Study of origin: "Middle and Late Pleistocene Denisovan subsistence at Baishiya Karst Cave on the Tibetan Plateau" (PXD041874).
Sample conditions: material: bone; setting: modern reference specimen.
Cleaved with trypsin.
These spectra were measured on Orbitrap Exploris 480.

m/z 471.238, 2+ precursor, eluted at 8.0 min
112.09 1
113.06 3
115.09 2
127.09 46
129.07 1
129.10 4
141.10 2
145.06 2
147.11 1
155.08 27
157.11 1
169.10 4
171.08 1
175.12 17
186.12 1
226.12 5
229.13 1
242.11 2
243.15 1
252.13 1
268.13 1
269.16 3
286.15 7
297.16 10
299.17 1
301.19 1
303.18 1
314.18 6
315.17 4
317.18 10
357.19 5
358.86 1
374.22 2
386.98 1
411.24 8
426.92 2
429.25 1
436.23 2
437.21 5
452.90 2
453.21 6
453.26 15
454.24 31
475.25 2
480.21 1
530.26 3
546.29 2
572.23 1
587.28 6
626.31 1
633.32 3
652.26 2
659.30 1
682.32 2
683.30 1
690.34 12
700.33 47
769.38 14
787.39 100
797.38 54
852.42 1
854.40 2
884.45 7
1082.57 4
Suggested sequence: GPPGSAGTP(ox)GK
ID confidence: moderate, 75%
Not ruled out: anything else (very low, 25%)
Neutral mass: 940.461 Da
Annotation:
147.11 → y(1)
317.18 → y(3)
475.25 → y(5)
546.29 → y(6)
633.32 → y(7)
690.34 → y(8)
787.39 → y(9)
884.45 → y(10)
155.08 → b(2)
252.13 → b(3)
129.10 → y(1)-H2O
186.12 → y(2)-H2O
299.17 → y(3)-H2O
769.38 → y(9)-H2O
127.09 → a(2)
129.07 → AG internal
145.06 → GS internal
171.08 → P(ox)G internal
242.11 → PGS internal